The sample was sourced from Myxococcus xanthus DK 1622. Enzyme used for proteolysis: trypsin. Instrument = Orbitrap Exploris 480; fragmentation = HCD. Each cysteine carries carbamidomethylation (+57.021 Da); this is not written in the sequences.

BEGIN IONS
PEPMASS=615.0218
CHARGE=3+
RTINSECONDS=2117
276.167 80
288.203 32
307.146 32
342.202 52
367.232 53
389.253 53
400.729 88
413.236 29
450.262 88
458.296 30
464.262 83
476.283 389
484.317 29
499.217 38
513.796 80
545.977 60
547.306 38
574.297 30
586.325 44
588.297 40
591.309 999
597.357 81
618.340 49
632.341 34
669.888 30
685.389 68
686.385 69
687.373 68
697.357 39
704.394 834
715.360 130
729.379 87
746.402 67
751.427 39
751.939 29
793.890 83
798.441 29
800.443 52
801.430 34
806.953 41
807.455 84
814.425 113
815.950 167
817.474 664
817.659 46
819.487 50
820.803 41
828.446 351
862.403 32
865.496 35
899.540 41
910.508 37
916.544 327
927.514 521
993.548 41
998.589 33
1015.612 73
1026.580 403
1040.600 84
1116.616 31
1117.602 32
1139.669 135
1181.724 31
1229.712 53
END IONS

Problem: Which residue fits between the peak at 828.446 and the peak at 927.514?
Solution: With a residue mass of 99.068, valine (V) matches the gap of 99.068.

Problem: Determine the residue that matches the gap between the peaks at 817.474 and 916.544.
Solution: Gap of 99.070 observed, consistent with residue mass 99.068 for valine (V).

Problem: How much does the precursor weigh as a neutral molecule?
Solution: It comes to 1842.044 Da, via (m/z − 1.00728) × 3.

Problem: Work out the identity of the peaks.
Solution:
276.167 → y2
342.202 → b3
389.253 → y3
400.729 → y7-NH3²⁺
413.236 → internal-DVVV
450.262 → y8-NH3²⁺
464.262 → b9²⁺
476.283 → y4
513.796 → b10²⁺
591.309 → y5
686.385 → y6-H2O
687.373 → y6-NH3
704.394 → y6
729.379 → b7
751.427 → y14²⁺
800.443 → y7-NH3
806.953 → y15-H2O²⁺
815.950 → y15²⁺
817.474 → y7
828.446 → b8
865.496 → y16²⁺
916.544 → y8
927.514 → b9
998.589 → y9-NH3
1015.612 → y9
1026.580 → b10
1139.669 → b11
1229.712 → y11

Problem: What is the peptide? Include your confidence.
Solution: LVESGKDVVVLLDSITR - near certain, 99%

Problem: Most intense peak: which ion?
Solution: The peak at m/z 591.309 is assigned to y5, which represents the last 5 residues (DSITR), charge 1+.

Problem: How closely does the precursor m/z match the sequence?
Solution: With a calculated m/z of 615.0227, the error comes to -1.4 ppm.